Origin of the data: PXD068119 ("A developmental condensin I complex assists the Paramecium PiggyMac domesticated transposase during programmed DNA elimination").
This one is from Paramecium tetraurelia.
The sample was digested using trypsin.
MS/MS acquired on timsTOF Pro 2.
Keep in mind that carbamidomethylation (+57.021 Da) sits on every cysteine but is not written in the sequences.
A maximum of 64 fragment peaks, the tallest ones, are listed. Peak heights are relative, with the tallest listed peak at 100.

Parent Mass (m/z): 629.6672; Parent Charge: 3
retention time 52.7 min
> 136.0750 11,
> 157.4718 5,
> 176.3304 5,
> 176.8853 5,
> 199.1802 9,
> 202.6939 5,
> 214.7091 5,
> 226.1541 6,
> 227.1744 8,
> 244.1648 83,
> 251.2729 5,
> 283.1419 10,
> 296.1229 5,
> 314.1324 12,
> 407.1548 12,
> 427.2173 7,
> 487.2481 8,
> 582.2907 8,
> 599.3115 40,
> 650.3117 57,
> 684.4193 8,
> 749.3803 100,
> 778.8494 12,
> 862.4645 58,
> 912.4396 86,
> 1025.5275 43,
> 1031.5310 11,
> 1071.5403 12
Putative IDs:
1. GKDQGLPTDIIVYQDPK - 90%
Modified residues: none | Molecular formula: C84H135N21O28 | Monoisotopic mass: 1885.9785 Da | Precursor error: +0.6 ppm | Share of listed intensity explained: 88% | Cleavages seen: 7 of 16 | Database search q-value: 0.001 | From protein: non-specific serine/threonine protein kinase (GSPATT00037143001, A0CC42) | Position in protein: 365-381 | Taxon: Paramecium tetraurelia | Residues the ladder does not order: G1-L6, P7-D9, Q14-D15, P16-K17
Fragment matches: 244.1648: y2, 487.2481: y4, 650.3117: y5, 749.3803: y6, 862.4645: y7, 599.3115: b6, 912.4396: b9, 1025.5275: b10, 226.1541: y2-H2O, 283.1419: b3-H2O, 582.2907: b6-NH3, 199.1802: int(II-CO), 227.1744: int(II), 296.1229: int(PTD-H2O), 314.1324: int(PTD), 407.1548: int(YQD), 427.2173: int(LPTD), 136.0750: Y immonium